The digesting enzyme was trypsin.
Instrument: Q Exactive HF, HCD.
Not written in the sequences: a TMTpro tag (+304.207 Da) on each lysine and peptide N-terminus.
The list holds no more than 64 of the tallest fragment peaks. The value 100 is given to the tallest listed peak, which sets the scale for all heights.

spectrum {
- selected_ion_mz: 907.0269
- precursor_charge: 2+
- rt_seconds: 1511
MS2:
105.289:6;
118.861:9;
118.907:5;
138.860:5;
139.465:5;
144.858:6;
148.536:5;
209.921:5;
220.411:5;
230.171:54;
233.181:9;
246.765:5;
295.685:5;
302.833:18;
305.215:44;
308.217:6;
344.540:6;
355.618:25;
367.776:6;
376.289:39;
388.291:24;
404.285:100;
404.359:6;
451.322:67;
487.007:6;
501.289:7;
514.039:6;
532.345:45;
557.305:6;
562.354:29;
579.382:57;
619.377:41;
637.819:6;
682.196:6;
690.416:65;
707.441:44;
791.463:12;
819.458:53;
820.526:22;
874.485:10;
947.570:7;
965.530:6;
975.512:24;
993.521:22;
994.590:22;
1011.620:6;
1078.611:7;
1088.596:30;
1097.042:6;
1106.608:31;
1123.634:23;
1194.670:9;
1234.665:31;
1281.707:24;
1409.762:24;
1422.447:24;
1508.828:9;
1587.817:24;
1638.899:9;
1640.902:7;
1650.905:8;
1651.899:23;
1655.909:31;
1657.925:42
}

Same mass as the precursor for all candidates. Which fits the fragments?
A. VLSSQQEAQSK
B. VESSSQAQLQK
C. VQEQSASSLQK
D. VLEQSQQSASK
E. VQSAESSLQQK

E
Matched b and y ions: 3 for A, 7 for B, 7 for C, 3 for D and 17 for E.

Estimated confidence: secure, 99%
Annotation: cleaved tag = 305.215; a1+ = 376.289; b1+ = 404.285; y1+ = 451.322; b2+ = 532.345; y2-NH3+ = 562.354; y2+ = 579.382; b3+ = 619.377; b4+ = 690.416; y3+ = 707.441; a5+ = 791.463; b5+ = 819.458; y4+ = 820.526; a7+ = 965.530; b7-H2O+ = 975.512; b7+ = 993.521; y6+ = 994.590; a8+ = 1078.611; b8-H2O+ = 1088.596; b8+ = 1106.608; y7+ = 1123.634; y8+ = 1194.670; b9+ = 1234.665; y9+ = 1281.707; y10+ = 1409.762